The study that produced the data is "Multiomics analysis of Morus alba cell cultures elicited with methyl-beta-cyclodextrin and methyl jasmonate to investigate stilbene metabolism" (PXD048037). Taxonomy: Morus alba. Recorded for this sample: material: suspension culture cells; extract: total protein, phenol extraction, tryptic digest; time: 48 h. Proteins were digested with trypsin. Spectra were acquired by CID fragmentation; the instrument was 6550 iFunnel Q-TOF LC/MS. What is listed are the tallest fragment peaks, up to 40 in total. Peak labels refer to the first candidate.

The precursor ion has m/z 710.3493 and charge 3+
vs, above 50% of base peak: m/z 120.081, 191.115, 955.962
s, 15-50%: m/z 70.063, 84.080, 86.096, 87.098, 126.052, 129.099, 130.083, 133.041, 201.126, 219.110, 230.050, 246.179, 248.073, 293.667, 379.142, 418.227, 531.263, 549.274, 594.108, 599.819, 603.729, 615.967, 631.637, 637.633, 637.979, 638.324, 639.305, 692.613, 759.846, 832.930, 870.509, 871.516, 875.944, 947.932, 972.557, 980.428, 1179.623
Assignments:
m/z 246.179: y2 +VK
m/z 418.227: y4 +GD
m/z 875.944: y17++
m/z 955.962: y18++ +C(cam)
m/z 219.110: b2 +AF
m/z 379.142: b3 +C(cam)
m/z 191.115: a2
m/z 84.080: imm(K-NH3)
m/z 86.096: imm(L/I)
m/z 120.081: imm(F)
m/z 133.041: imm(C(cam))
Best match: AFC(cam)SGVDLTAAEDVFKGDVK
Conf.: low